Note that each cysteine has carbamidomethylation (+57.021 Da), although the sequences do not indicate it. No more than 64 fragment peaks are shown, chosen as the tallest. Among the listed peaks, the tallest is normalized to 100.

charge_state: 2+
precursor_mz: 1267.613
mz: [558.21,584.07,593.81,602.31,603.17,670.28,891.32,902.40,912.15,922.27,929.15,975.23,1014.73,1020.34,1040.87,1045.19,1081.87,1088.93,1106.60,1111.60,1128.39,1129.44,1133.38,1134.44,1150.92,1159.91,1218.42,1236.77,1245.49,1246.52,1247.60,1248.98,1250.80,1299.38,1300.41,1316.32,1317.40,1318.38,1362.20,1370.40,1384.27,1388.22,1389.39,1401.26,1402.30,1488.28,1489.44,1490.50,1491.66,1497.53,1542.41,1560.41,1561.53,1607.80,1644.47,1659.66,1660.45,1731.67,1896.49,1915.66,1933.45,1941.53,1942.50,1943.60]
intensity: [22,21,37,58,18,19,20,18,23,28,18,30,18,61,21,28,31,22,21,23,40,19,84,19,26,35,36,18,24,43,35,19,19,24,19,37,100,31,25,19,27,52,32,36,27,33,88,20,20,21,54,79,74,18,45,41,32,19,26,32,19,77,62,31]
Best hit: SEGGFDPNAVATAAILETSTPSVN(deam)GK
Confidence in the match: 0.80
Other possibilities: anything else - 0.20
Neutral mass: 2533.211 Da
Peak labels: [(584.07, "y6-18"), (602.31, "y6"), (603.17, "y6 iso1"), (891.32, "y9"), (1020.34, "y10"), (1045.19, "b11"), (1128.39, "b12-18"), (1129.44, "b12-18 iso1"), (1133.38, "y11"), (1134.44, "y11 iso1"), (1159.91, "y24^2"), (1246.52, "y12"), (1247.60, "y12 iso1"), (1299.38, "y13-18"), (1300.41, "y13-18 iso1"), (1317.40, "y13"), (1318.38, "y13 iso1"), (1401.26, "b15"), (1402.30, "b15 iso1"), (1489.44, "y15"), (1490.50, "y15 iso1"), (1497.53, "b16-17"), (1560.41, "y16"), (1561.53, "y16 iso1"), (1659.66, "y17"), (1941.53, "y20"), (1942.50, "y20 iso1")]

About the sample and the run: Origin (species): Ceratopteris richardii. Peptides were produced with trypsin as the protease. Spectra from Orbitrap Fusion. Fragment m/z values are accurate only to about 0.5.